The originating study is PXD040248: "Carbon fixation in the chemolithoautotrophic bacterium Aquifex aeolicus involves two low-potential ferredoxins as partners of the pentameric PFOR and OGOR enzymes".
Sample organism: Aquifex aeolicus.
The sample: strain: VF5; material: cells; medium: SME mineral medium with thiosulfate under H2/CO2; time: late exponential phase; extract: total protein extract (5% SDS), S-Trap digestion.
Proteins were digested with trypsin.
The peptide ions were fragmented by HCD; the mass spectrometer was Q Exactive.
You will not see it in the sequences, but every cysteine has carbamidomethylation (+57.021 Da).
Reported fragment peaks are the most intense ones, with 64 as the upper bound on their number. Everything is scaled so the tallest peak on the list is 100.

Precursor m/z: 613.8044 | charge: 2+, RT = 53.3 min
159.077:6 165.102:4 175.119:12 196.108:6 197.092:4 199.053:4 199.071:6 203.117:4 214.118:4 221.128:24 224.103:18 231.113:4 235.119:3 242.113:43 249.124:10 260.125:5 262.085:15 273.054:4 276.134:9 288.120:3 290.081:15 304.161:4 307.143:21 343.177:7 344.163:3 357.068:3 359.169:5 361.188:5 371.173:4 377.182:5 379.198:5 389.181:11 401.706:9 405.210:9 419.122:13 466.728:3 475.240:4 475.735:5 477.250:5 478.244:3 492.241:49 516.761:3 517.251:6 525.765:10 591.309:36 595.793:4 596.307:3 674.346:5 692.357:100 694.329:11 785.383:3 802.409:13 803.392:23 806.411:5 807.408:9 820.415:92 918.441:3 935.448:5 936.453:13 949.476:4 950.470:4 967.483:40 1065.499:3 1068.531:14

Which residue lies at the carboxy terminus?
R, that is, arginine.

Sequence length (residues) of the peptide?
Residues: 11.

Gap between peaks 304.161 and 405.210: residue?
For a gap of 101.049, the match is threonine (T), with residue mass 101.048.

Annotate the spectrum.
175.119	y1 +R
304.161	y2 +E
405.210	y3 +T
492.241	y4 +S
591.309	y5 +V
692.357	y6 +T
820.415	y7 +Q
967.483	y8 +F
1068.531	y9 +T
159.077	b2 +GT
260.125	b3 +T
674.346	y6-H2O
802.409	y7-H2O
803.392	y7-NH3
401.706	y7-H2O^2
949.476	y8-H2O
475.240	y8-H2O^2
475.735	y8-NH3^2
525.765	y9-H2O^2
242.113	b3-H2O
389.181	b4-H2O
221.128	internal TF-CO
231.113	internal TF-H2O
249.124	internal TF
276.134	internal FQ
359.169	internal TFQ-H2O
377.182	internal TFQ

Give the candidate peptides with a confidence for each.
GTTFQTVSTER [0.99]

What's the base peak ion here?
Ion: y6. m/z: 692.357. Corresponds to the last 6 residues (TVSTER), charge 1+.